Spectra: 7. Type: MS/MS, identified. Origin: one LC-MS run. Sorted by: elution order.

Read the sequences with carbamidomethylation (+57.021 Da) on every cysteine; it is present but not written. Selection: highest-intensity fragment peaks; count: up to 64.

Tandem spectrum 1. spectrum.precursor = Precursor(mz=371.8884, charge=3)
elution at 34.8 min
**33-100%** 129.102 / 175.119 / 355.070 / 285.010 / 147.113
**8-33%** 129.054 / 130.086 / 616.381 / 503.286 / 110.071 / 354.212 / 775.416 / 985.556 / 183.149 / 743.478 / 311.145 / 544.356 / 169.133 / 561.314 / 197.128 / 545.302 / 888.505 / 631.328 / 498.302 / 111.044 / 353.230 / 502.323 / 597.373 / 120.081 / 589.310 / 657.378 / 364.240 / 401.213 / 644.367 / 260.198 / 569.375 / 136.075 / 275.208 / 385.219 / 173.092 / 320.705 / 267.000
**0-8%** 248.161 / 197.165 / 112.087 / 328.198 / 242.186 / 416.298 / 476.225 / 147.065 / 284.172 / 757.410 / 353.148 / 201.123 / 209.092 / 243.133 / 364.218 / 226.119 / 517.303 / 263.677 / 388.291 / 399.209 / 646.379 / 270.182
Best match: KPIEEELKK
Certainty: probable, 90%
Other possibilities: nothing close
Labelled peaks: {"y1-18": 129.102, "y1-17": 130.086, "y1": 147.113, "y2": 275.208, "y3": 388.291, "y5": 646.379, "y6-18": 757.410, "y6": 775.416, "y7": 888.505, "y8": 985.556}

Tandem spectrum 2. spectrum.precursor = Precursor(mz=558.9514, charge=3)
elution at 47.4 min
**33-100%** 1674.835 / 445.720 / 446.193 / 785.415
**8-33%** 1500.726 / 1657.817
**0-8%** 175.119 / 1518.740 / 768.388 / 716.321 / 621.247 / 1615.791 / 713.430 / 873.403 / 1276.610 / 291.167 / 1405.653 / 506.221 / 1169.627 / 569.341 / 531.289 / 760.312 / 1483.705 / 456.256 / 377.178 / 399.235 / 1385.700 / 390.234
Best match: RIEGITDLRDESDR
Certainty: secure, 99%
Other possibilities: nothing close
Labelled peaks: {"y1": 175.119, "y3": 377.178, "b3": 399.235, "y7^2": 445.720, "b4": 456.256, "y4": 506.221, "b5": 569.341, "y5": 621.247, "b7-17": 768.388, "b7": 785.415, "y7-17": 873.403, "b10": 1169.627, "y11": 1276.610, "b12": 1385.700, "y12": 1405.653, "b13-17": 1483.705, "b13": 1500.726, "y13": 1518.740, "parent": 1674.835}

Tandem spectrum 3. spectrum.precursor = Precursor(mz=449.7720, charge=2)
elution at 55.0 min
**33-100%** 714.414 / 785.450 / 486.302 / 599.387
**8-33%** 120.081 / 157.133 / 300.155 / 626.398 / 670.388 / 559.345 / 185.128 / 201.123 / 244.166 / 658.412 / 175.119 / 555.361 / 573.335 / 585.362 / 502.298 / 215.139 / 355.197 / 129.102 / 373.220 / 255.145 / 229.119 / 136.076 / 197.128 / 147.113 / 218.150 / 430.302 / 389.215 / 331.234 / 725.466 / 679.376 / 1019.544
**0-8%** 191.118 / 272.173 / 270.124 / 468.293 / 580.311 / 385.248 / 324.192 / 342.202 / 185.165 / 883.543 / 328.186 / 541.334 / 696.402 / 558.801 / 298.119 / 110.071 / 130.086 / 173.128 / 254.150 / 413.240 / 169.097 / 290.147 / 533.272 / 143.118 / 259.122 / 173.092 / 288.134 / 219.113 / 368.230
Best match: LADILTPR
Certainty: secure, 99%
Other possibilities: nothing close
Labelled peaks: {"a2": 157.133, "y1": 175.119, "b2": 185.128, "internal-LT-18": 197.128, "internal-DI-28": 201.123, "internal-LT": 215.139, "internal-DI": 229.119, "y2-17": 255.145, "y2": 272.173, "b3": 300.155, "internal-DIL": 342.202, "y3": 373.220, "b4": 413.240, "y4-18": 468.293, "y4": 486.302, "y5": 599.387, "y6-18": 696.402, "y6": 714.414, "y7": 785.450}
Apparently also in the isolation window: FKQEFPAIVDR/3 at m/z 450.58, with y2 290.147, y3 389.215, y4 502.298, b4 533.272, y5 573.335, y6 670.388

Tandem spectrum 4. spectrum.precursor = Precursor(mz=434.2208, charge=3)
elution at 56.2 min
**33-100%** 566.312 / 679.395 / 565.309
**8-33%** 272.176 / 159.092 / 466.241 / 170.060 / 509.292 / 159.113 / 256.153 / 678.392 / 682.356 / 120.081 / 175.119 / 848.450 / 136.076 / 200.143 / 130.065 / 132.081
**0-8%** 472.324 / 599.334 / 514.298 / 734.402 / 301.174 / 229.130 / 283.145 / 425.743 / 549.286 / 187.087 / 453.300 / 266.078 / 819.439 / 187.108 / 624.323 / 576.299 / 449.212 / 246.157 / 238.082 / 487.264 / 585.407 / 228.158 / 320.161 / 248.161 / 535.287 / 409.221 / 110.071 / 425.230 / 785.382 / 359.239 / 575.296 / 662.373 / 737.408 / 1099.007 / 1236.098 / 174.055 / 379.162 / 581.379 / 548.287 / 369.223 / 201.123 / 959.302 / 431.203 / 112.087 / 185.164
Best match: FGMDLIHSPQR
Certainty: probable, 90%
Other possibilities: nothing close
Labelled peaks: {"Imm-H": 110.071, "Imm-R-17": 112.087, "Imm-F": 120.081, "y1": 175.119, "b2-18": 187.087, "y4": 487.264, "y5": 624.323, "y6": 737.408}
Apparently also in the isolation window: WLVGYAR/2 at m/z 432.74, with y2 246.157, y3 409.221, y4 466.241, y5 565.309, y6 678.392

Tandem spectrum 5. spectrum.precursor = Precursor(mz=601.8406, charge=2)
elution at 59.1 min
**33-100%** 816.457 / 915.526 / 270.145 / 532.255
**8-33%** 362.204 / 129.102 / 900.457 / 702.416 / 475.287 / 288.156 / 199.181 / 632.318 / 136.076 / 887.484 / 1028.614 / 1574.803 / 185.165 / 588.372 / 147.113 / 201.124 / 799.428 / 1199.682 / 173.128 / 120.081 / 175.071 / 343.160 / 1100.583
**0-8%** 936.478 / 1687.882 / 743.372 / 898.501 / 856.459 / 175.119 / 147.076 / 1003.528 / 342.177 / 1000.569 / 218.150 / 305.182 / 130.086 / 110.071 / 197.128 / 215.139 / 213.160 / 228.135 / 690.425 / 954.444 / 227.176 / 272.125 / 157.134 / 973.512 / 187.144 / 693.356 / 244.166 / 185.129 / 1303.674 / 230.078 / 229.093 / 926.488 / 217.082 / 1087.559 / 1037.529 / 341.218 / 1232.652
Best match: SSLVNNLIGSAK
Certainty: secure, 99%
Other possibilities: nothing close
Labelled peaks: {"y1-18": 129.102, "y1-17": 130.086, "a2": 147.076, "y1": 147.113, "b2": 175.071, "internal-LV-28": 185.165, "internal-LI-28": 199.181, "y2-17": 201.124, "internal-LV": 213.160, "y2": 218.150, "internal-LI": 227.176, "internal-NL": 228.135, "internal-NN": 229.093, "b3-18": 270.145, "b3": 288.156, "y3": 305.182, "internal-NLI": 341.218, "internal-NNL": 342.177, "y4": 362.204, "y5": 475.287, "y6": 588.372, "y7": 702.416, "y8-17": 799.428, "y8": 816.457, "b9": 898.501, "y9": 915.526, "y10": 1028.614}

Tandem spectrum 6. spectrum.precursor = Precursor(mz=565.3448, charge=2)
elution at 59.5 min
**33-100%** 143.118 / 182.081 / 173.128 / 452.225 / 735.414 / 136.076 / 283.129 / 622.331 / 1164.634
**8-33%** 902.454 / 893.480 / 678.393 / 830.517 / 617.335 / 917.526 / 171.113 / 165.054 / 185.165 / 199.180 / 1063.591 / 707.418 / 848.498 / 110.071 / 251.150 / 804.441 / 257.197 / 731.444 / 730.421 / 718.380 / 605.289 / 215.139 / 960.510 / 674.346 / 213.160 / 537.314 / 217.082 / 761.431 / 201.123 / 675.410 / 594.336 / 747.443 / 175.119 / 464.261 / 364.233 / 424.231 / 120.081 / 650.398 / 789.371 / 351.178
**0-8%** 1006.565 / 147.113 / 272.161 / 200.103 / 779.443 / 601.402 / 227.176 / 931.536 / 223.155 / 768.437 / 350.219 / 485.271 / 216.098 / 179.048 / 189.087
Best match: VIIEAISSAVK
Certainty: probable, 90%
Other possibilities: nothing close
Labelled peaks: {"y1": 147.113, "a2": 185.165, "b2": 213.160, "y7": 675.410, "y8": 804.441, "y9": 917.526}

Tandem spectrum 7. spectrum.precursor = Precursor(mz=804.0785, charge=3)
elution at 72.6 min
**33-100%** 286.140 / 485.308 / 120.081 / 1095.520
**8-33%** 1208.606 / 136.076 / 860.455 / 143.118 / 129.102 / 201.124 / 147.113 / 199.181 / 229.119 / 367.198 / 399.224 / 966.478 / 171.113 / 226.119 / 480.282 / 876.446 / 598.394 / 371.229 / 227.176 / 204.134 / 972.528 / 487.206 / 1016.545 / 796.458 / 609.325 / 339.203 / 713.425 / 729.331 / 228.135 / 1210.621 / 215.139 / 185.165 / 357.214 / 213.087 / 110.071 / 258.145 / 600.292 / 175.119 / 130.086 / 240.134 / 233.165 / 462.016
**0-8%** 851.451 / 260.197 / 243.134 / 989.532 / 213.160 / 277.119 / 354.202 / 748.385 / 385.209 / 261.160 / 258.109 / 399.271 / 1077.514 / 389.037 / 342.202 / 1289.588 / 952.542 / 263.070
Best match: LLYTQEQLFEEGVM[+15.9949]DLPQIK
Certainty: secure, 99%
Other possibilities: nothing close
Labelled peaks: {"Imm-F": 120.081, "y1-18": 129.102, "y1-17": 130.086, "Imm-Y": 136.076, "y1": 147.113, "a2": 199.181, "b2": 227.176, "y2": 260.197, "internal-EGV": 286.140, "internal-LPQ": 339.203, "y6^2": 357.214, "y3-17": 371.229, "y4": 485.308, "y5": 598.394, "y6": 713.425, "b6": 748.385, "y7-64": 796.458, "y7": 860.455, "b7": 876.446, "y9-64": 952.542, "b8": 989.532, "y9": 1016.545}

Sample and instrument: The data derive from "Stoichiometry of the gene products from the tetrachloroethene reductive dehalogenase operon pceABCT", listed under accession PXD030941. Digest: trypsin. Run on Orbitrap Exploris 480.